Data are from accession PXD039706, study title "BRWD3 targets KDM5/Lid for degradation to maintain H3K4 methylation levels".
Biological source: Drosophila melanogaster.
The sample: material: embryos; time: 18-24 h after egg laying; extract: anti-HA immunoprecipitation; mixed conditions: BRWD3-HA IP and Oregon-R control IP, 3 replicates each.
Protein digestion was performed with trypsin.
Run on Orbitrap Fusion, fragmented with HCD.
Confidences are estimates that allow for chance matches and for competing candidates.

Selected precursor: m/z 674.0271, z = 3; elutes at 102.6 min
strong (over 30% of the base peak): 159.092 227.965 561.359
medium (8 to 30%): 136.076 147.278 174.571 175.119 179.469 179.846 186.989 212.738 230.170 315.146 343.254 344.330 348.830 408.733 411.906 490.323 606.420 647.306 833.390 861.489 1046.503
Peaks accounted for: y1 (175.12), y5 (647.31), y6 (833.39), y8 (1046.50), b1 (343.25), b2 (490.32), b3 (561.36), b5 (861.49), int(WQ) (315.15), imm W (159.09), intact tag (230.17)
Best match: [+229.1629]-LFANWLNVWQENTR [firm, 99%]
Elemental formula: C91[13C]4H139N24[15N]O24
Calculated monoisotopic mass: 2019.0529 Da
Cleavages seen: 8 of 13
Protein match: Villin-like protein quail (qua, Q23989)
Protein positions: 368-381
Protein's organism: Drosophila melanogaster